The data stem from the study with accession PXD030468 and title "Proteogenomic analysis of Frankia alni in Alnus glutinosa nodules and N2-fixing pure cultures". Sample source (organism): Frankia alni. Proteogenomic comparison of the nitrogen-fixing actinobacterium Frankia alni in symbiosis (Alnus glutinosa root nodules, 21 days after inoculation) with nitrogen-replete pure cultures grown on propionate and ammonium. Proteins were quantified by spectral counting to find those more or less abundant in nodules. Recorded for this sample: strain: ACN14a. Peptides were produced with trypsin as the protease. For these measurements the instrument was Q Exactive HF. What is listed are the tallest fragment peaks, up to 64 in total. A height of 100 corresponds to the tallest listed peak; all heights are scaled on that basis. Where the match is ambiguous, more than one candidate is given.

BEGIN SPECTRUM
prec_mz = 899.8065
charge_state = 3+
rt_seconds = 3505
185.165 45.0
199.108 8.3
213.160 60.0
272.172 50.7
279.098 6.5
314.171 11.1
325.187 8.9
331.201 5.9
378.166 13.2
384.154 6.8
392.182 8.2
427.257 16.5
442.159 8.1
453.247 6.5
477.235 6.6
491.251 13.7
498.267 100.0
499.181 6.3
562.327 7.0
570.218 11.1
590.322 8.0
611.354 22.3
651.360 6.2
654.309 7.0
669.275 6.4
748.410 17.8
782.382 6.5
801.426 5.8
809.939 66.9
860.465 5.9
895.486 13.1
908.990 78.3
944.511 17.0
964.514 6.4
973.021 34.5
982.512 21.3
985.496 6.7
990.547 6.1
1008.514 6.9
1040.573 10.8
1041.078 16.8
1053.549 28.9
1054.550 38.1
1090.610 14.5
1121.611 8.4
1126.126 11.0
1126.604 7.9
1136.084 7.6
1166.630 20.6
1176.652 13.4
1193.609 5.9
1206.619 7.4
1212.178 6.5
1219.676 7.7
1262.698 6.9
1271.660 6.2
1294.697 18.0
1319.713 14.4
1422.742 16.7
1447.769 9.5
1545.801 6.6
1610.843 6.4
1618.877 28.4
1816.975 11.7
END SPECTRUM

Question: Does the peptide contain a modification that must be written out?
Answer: No, there is none to report.

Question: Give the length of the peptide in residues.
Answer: Residues: 24.

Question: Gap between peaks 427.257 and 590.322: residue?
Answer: The match is tyrosine (Y): gap 163.065, residue mass 163.063.

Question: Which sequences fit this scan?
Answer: IVVDYYGAPTPVQQLASFHIPEPR (prob. 99%)

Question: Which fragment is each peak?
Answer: y2 272.17, y4 498.27, y5 611.35, y6 748.41, y7 895.49, y8 982.51, y9 1053.55, y10 1166.63, y11 1294.70, y12 1422.74, y14 1618.88, y14++ 809.94, y15++ 860.47, y16 1816.98, y16++ 908.99, y17++ 944.51, y18++ 973.02, y19++ 1054.55, y20++ 1136.08, y21++ 1193.61, b2 213.16, b4 427.26, b5 590.32, y8-H2O 964.51, y14-NH3++ 801.43, a2 185.17, a5 562.33, int PT 199.11, int DY 279.10, int VVD 314.17, int PVQ 325.19, int VDY 378.17, int YYG 384.15, int DYY 442.16, int PVQQ 453.25, int VVDY 477.24, int DYYG 499.18

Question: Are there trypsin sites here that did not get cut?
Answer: Missed cleavages: none.

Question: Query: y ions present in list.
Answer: y2, y4, y5, y6, y7, y8, y9, y10, y11, y12, y14, y15, y16, y17, y18, y19, y20 and y21.

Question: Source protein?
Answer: Ribosome-recycling factor (frr, Q0RDQ6), residues 40 to 63.

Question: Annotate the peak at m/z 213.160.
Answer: At m/z 213.160 the ion is b2, which denotes the first 2 residues (IV), charge 1+.